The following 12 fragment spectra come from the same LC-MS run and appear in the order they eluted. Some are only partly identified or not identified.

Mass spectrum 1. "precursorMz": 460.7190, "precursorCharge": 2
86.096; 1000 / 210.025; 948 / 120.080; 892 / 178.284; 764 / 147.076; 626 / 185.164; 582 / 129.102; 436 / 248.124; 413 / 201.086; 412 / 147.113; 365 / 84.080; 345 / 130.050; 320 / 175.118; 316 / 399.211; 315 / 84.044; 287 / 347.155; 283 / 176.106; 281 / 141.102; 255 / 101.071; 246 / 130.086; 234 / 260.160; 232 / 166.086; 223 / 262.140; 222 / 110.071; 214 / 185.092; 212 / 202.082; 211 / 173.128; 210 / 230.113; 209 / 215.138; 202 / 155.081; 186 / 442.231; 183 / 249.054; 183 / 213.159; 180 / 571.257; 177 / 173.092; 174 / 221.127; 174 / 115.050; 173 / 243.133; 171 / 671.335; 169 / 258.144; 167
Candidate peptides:
* SNASDALDK, probability 0.45
Ions assigned: imm(K-NH3) (84.08), imm(L/I) (86.10), y1-H2O (129.10), y1-NH3 (130.09), y1 (147.11), b2 (202.08), y2 (262.14)

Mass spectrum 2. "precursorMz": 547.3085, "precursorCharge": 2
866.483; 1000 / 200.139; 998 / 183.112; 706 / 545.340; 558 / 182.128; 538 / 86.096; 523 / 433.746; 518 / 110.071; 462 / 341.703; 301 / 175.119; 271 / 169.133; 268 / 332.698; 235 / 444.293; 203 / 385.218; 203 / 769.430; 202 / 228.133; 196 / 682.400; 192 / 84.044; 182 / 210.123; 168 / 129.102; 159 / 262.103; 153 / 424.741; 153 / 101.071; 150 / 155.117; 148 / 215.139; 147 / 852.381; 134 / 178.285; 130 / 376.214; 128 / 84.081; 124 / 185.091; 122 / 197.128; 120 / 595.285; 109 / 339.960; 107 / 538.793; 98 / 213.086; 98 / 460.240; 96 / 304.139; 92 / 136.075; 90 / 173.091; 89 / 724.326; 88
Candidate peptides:
* QVPSHTVVAR, probability 0.99
Ions assigned: imm(Q-NH3) (84.04), a1 (101.07), imm(H) (110.07), internal VP-CO (169.13), y1 (175.12), internal PS (185.09), internal VP (197.13), a2 (200.14), b2-H2O (210.12), b2 (228.13), y6-H2O++ (332.70), y6++ (341.70), y7-H2O++ (376.21), y7++ (385.22), y8++ (433.75), y4 (444.29), precursor-NH3++ (538.79), y5 (545.34), y6 (682.40), y7 (769.43), y8 (866.48)

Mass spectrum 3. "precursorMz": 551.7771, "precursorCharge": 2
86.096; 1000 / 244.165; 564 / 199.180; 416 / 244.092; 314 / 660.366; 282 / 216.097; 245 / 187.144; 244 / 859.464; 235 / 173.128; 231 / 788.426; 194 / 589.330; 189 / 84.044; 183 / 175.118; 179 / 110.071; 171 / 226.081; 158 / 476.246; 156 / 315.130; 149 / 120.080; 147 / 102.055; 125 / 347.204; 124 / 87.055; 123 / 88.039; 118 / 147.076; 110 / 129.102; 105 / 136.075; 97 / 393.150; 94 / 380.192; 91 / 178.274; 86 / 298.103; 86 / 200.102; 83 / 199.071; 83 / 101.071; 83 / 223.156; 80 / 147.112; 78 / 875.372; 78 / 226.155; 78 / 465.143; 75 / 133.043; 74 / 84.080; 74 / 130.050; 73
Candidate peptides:
* NEAQAIETAR, probability 0.99
Ions assigned: imm(E-H2O) (84.04), imm(L/I) (86.10), a1 (87.06), imm(Q) (101.07), imm(E) (102.06), y1 (175.12), internal AQ (200.10), a2 (216.10), b2-H2O (226.08), b2 (244.09), b3-NH3 (298.10), b3 (315.13), y3 (347.20), y4 (476.25), y5 (589.33), y6 (660.37), y7 (788.43), y8 (859.46)

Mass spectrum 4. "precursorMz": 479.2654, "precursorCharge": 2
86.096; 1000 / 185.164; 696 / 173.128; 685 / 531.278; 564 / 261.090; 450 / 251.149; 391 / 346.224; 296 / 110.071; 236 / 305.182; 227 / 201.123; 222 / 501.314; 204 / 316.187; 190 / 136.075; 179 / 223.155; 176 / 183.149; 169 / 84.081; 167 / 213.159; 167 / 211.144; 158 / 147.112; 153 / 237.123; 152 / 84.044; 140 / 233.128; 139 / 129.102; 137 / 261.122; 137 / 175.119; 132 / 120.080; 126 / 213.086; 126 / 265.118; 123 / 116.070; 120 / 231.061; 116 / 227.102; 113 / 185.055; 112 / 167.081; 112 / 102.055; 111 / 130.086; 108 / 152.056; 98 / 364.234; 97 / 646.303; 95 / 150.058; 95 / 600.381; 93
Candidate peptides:
* VIVDPETGK, probability 0.99
Ions assigned: imm(E-H2O) (84.04), imm(K-NH3) (84.08), imm(L/I) (86.10), imm(E) (102.06), y1-H2O (129.10), y1-NH3 (130.09), y1 (147.11), a2 (185.16), b2 (213.16), y3 (305.18), y5 (531.28), y6 (646.30)

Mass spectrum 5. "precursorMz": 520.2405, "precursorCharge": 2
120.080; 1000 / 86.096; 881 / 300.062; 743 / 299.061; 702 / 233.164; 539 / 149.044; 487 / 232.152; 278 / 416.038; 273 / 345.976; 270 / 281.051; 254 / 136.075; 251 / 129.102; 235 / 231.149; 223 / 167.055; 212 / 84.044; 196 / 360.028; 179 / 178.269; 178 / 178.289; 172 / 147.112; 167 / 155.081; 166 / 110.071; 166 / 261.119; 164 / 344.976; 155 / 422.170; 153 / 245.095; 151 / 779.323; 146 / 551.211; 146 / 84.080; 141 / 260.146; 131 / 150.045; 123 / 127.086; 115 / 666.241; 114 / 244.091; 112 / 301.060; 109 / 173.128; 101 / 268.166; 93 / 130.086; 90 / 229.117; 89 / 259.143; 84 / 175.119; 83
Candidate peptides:
* FILDEC(cam)DK, probability 0.95
Ions assigned: imm(E-H2O) (84.04), imm(K-NH3) (84.08), imm(L/I) (86.10), imm(F) (120.08), y1-H2O (129.10), y1-NH3 (130.09), y1 (147.11), a2 (233.16), y3 (422.17), y4 (551.21), y5 (666.24), y6 (779.32)

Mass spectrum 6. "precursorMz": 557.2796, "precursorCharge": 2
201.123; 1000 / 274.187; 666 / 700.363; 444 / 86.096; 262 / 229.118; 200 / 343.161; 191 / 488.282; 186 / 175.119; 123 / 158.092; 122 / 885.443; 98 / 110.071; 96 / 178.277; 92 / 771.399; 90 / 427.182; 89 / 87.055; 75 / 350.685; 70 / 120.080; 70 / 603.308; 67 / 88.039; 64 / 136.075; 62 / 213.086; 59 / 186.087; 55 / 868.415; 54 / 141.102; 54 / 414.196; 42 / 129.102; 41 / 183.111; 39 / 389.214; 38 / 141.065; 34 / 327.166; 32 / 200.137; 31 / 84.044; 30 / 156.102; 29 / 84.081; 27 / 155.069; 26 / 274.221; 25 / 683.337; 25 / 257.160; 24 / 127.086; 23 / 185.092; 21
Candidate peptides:
* DINAPDVDVR, probability 0.99
Ions assigned: imm(L/I) (86.10), imm(N) (87.06), a1 (88.04), y1-NH3 (158.09), y1 (175.12), internal PD-CO (185.09), internal NA (186.09), a2 (201.12), internal PD (213.09), b2 (229.12), y2-NH3 (257.16), y2 (274.19), b3 (343.16), y6++ (350.69), y3 (389.21), b4 (414.20), internal PDVD (427.18), y4 (488.28), y5 (603.31), y6-NH3 (683.34), y6 (700.36), y7 (771.40), y8-NH3 (868.42), y8 (885.44)

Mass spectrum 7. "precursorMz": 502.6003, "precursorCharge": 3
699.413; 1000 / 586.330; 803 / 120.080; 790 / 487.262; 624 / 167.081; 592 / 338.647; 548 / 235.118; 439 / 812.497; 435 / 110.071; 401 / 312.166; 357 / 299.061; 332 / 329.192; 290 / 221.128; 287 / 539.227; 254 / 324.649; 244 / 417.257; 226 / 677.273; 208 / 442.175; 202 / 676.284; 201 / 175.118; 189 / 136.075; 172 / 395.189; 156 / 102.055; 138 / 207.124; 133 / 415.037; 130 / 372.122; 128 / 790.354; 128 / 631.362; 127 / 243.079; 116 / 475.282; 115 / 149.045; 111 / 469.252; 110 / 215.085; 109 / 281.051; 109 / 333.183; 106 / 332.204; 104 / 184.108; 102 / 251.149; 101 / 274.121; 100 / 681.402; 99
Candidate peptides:
* QMEAPHIIVGTPGR, probability 0.99
Ions assigned: imm(E) (102.06), imm(H) (110.07), y1 (175.12), internal PH-CO (207.12), internal PH (235.12), b2-NH3 (243.08), internal HI (251.15), y3-NH3 (312.17), y3 (329.19), b6-H2O++ (338.65), b3-NH3 (372.12), b7-H2O++ (395.19), b4-H2O (442.18), y5-H2O (469.25), y9++ (475.28), y5 (487.26), b5-H2O (539.23), y6 (586.33), b6-H2O (676.28), b6-NH3 (677.27), y7-H2O (681.40), y7 (699.41), b7-NH3 (790.35), y8 (812.50)

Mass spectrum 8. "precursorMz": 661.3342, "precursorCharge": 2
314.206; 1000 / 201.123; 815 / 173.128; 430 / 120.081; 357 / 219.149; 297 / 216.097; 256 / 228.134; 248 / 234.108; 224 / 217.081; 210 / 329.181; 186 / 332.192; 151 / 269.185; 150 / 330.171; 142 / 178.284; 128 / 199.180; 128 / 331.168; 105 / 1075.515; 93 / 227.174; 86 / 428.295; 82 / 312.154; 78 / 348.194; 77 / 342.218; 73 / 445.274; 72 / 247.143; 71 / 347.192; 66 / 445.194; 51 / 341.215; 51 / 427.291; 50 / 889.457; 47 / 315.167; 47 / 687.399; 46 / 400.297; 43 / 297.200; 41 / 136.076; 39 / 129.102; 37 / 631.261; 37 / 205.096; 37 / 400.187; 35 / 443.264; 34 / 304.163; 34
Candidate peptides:
* VFGESDELIGQK, probability 0.90
Ions assigned: imm(F) (120.08), y1-H2O (129.10), a2 (219.15), b2 (247.14), b3 (304.16), y3-NH3 (315.17), y3 (332.19), y4 (445.27), y6 (687.40), y8 (889.46), y10 (1075.52)

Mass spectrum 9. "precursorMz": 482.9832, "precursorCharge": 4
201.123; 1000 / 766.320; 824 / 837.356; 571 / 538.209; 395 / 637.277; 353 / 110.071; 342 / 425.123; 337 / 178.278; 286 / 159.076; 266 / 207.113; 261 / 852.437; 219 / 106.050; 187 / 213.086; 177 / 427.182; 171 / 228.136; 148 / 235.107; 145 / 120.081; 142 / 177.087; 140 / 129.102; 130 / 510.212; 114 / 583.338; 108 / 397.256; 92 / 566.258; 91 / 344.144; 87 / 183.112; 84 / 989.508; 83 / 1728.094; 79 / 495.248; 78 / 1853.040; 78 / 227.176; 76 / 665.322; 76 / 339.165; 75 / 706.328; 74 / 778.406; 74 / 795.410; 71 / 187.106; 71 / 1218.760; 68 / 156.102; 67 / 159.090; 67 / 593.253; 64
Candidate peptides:
* DIDAPDVDVHGPDWHLK, probability 0.90
Ions assigned: imm(H) (110.07), y1-H2O (129.10), imm(W) (159.09), a2 (201.12), b3 (344.14), y3 (397.26), internal PDVD (427.18), y8++ (495.25), y4 (583.34), y6 (795.41), y7 (852.44), y8 (989.51)

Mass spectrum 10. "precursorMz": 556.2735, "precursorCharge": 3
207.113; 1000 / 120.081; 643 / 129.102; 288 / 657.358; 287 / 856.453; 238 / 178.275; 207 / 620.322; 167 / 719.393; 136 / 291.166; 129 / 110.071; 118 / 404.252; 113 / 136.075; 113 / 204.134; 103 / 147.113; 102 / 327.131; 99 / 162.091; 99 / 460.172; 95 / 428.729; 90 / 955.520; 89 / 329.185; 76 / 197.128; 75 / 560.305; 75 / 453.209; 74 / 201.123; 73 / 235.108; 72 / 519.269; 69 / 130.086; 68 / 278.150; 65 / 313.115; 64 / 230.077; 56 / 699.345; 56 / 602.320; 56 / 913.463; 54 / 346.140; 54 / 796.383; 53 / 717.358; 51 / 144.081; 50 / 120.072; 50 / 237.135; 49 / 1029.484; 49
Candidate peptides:
* SFNDTFVHVTDLSGK, probability 0.99
Ions assigned: imm(H) (110.07), imm(F) (120.08), y1-H2O (129.10), y1-NH3 (130.09), y1 (147.11), internal VT (201.12), y2 (204.13), a2 (207.11), internal ND (230.08), b2 (235.11), internal VH (237.14), y3 (291.17), y4 (404.25), y8++ (428.73), internal HVTD (453.21), y11++ (602.32), y6 (620.32), y7 (719.39), y8 (856.45), y9 (955.52), b9-H2O (1029.48)

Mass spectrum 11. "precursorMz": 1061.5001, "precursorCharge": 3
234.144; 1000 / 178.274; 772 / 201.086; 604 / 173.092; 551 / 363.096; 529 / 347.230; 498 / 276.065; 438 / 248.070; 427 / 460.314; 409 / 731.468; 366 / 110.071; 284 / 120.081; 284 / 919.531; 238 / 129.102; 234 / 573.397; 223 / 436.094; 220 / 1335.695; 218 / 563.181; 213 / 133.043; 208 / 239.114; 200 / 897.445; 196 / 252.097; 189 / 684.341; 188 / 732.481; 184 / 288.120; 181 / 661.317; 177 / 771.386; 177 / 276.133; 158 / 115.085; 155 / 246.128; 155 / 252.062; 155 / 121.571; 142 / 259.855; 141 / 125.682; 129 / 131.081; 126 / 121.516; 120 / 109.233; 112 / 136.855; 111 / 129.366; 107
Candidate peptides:
* AESC(cam)DC(cam)LQGFQLTHSLGGGTGSGMGTLLISK, probability 0.45
* AESC(cam)DC(cam)LQGFQLTHSLGGGTGSGMGTLLLSK, probability 0.45
Mass alone cannot separate the I and L versions.
Ions assigned, taking the likeliest candidate: imm(H) (110.07), imm(F) (120.08), y1-H2O (129.10), imm(C(cam)) (133.04), a2 (173.09), b2 (201.09), y2 (234.14), internal TH (239.11), internal SC(cam) (248.07), internal C(cam)D (276.07), internal FQ (276.13), b3 (288.12), y3 (347.23), internal SC(cam)D (363.10), internal C(cam)DC(cam) (436.09), y4 (460.31), b5 (563.18), y5 (573.40), y7 (731.47), y9 (919.53), y15 (1335.70)

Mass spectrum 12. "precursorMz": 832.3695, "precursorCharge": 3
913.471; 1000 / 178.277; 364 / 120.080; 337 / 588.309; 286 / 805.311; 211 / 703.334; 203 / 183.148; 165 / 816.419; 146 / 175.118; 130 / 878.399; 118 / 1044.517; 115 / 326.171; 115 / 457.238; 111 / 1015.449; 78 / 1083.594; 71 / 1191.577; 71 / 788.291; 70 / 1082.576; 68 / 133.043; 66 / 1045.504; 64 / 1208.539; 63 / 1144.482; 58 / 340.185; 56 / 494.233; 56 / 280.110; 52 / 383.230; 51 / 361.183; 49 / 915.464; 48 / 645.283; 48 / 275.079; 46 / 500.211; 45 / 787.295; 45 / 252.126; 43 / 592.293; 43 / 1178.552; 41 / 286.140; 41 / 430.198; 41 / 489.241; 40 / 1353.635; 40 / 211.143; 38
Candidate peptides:
* TN(deam)TNVNC(cam)PIEC(cam)FMPLDVQADR, probability 0.45
* TNTN(deam)VNC(cam)PIEC(cam)FMPLDVQADR, probability 0.30
* TNTNVN(deam)C(cam)PIEC(cam)FMPLDVQADR, probability 0.20
Positional isomers that this scan does not fully resolve.
Ions assigned, taking the likeliest candidate: imm(F) (120.08), imm(C(cam)) (133.04), y1 (175.12), internal PI-CO (183.15), internal PI (211.14), internal NC(cam) (275.08), internal PLD (326.17), internal PIE (340.19), y3 (361.18), y8++ (457.24), y4 (489.24), y5 (588.31), b6 (645.28), y6 (703.33), b7-H2O (787.30), b7-NH3 (788.29), b7 (805.31), y7 (816.42), y8 (913.47), b9 (1015.45), y9 (1044.52), b10 (1144.48), y10 (1191.58)

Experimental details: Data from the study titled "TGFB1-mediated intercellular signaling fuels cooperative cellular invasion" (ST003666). Source species: Homo sapiens. Sample conditions: material: conditioned medium; strain: leader subpopulation. Proteolytic enzyme: trypsin. Recorded with HCD fragmentation (instrument: Thermo Orbitrap Fusion Lumos Tribrid).